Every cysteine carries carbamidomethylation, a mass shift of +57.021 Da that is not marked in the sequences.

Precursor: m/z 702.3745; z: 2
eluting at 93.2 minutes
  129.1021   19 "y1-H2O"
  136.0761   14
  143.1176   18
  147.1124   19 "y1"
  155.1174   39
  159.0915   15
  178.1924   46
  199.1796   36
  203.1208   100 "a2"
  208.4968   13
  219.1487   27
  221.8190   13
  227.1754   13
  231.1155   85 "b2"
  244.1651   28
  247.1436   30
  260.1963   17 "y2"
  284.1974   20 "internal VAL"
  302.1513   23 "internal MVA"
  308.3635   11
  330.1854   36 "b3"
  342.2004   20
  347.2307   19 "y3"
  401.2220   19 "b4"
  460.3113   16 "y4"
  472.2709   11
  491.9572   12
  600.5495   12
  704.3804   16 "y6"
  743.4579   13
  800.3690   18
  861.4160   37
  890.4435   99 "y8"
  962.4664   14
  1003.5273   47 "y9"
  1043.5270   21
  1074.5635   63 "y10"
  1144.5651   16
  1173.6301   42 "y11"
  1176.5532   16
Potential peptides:
- VMVALGEEDLSIK | 0.99
PTMs: none; Elemental formula: C61H106N14O21S; Backbone bonds with an ion: 9 of 12; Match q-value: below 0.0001; Source protein: [Pyruvate dehydrogenase (acetyl-transferring)] kinase isozyme 2, mitochondrial (PDK2, Q15119); Location: 275-287; Stretches of unproven order: V1-M2, G6-E7, E8-D9

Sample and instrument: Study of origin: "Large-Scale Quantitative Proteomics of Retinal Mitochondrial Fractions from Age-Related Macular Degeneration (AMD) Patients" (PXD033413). The sample was sourced from Homo sapiens. Conditions of this sample: material: retinal pigment epithelium, organelle-enriched fraction; clinical group: early AMD (Minnesota Grading System stage 2). The proteins had been digested by trypsin. Instrument: Orbitrap Fusion Lumos.